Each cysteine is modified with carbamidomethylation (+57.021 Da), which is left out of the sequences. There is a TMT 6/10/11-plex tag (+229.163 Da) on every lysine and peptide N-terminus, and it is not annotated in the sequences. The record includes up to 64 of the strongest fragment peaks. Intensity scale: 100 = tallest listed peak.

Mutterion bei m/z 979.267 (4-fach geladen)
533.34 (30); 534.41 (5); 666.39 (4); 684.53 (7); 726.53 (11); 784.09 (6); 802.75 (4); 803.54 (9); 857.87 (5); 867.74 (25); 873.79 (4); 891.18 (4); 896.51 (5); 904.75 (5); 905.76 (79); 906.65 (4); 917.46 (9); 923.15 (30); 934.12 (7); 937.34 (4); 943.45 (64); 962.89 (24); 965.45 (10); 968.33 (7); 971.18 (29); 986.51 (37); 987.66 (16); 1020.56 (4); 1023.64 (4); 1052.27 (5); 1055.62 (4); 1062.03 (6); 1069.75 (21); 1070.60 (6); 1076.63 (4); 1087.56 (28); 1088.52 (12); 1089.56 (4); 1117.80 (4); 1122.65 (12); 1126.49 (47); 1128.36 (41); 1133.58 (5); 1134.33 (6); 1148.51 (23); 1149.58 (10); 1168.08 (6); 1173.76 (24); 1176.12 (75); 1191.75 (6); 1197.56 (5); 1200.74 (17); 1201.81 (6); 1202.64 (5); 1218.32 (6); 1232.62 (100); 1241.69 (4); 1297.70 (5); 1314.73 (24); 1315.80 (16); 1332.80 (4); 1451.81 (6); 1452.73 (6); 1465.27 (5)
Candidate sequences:
* LASASTWSDGGSVRPSYWLVLHNLTPQIDGSTLR - 90%
Theoretical neutral mass: 3913.0325 Da | Share of listed intensity explained: 65% | Protein match: Trinucleotide repeat-containing gene 6B protein (TNRC6B, Q9UPQ9) | Position in protein: 1632-1665 | Precursor neutral mass: 3913.039 Da | Order not shown by the fragments: L1-D9, G10-W18, V20-L21, P26-D29, G30-R34
Peaks accounted for: b(21)^2+ at 1232.62, b(23)^3+ at 905.76, b(24)^3+ at 943.45, b(19)^2+ at 1126.49, b(29)^3+ at 1128.36, y(9) at 986.51, y(25)^3+ at 923.15, y(5) at 533.34, y(10) at 1087.56, b(22)^3+ at 867.74, y(12) at 1314.73, b(9) at 1148.51, b(18)^2+ at 1069.75, y(11) at 1200.74, y(12) M+1 at 1315.80, y(9) M+1 at 987.66, y(10) M+1 at 1088.52, y(13)^2+ at 726.53, b(9) M+1 at 1149.58, y(13) at 1451.81, y(11) M+1 at 1201.81, y(13) M+1 at 1452.73, y(5) M+1 at 534.41, y(12)-17 at 1297.70

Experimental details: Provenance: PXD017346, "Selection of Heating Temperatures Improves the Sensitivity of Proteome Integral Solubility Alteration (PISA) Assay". The sample originates from Homo sapiens. Conditions of this sample: material: cell line lysate. Digestion protease: trypsin. Instrument = Orbitrap Fusion; fragmentation = CID. Fragments were measured at unit resolution, so match them within 0.5 m/z.